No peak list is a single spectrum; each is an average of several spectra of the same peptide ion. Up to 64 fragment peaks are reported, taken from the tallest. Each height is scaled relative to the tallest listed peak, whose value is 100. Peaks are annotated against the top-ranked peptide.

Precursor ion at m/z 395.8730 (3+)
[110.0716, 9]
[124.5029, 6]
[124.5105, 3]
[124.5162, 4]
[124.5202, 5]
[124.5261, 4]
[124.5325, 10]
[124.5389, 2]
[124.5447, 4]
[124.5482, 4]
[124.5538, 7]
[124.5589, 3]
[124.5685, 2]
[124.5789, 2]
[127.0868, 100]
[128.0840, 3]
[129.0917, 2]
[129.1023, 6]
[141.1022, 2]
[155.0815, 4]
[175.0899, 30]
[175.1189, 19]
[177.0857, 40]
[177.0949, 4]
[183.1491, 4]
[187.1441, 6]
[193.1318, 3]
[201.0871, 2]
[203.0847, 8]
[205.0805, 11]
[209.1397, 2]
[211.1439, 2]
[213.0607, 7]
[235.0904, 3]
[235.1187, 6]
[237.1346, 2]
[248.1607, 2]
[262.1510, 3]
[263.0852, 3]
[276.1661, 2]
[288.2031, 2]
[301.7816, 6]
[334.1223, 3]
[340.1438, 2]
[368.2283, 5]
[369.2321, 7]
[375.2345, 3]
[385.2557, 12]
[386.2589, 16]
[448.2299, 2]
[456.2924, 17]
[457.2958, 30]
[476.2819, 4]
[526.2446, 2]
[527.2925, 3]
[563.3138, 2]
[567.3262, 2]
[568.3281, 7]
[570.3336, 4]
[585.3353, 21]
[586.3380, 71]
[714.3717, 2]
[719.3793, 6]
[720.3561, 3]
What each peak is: 175.1189 -> y1 +R, 262.1510 -> y2 +S, 375.2345 -> y3 +L, 476.2819 -> y4 +T, 563.3138 -> y5 +S, 203.0847 -> b2 +AM, 340.1438 -> b3 +H, 526.2446 -> b5 +VS, 175.0899 -> a2, 110.0716 -> Imm-H
Proposed peptide: AMHVSPSTLSR
Match probability: 0.90
Molecular formula: C49H84N16O16S; Explained intensity: 14%; Backbone bonds with an ion: 8 of 10; From protein: HTH-type transcriptional regulator IlvY (ilvY, P05827); Organism: Escherichia coli

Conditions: organism=Escherichia coli. Fragmentation technique: HCD.